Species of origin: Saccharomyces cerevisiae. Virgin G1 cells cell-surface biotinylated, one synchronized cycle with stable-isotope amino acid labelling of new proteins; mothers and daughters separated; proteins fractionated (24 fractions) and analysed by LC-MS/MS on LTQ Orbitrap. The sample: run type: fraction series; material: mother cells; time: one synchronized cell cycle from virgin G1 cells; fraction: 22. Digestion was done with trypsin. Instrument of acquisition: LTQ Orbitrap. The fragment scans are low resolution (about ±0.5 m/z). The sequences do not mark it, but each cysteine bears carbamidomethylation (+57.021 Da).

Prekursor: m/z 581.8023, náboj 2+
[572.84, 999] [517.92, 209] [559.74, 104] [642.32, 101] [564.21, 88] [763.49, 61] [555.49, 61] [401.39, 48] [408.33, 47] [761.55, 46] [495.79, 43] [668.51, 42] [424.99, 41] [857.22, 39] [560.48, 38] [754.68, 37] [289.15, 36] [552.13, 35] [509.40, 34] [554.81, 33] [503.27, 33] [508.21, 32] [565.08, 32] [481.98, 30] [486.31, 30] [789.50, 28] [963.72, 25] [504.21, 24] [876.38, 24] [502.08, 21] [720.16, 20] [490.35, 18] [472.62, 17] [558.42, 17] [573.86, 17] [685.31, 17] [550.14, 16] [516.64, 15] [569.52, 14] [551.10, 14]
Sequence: QASSFSFLNR(+6.02) (99%)
Elemental formula: C45[13C]6H77N15O16
Theoretical neutral mass: 1161.5874 Da
Precursor error: +2.3 ppm
Organism: Saccharomyces cerevisiae
Observed mass: 1161.590 Da
Residues the ladder does not order: L8-R10
Assignments:
408.33,y3
555.49,y4
642.32,y5
789.50,y6
876.38,y7
963.72,y8
517.92,y9++
503.27,b5-H2O
572.84,precursor-H2O++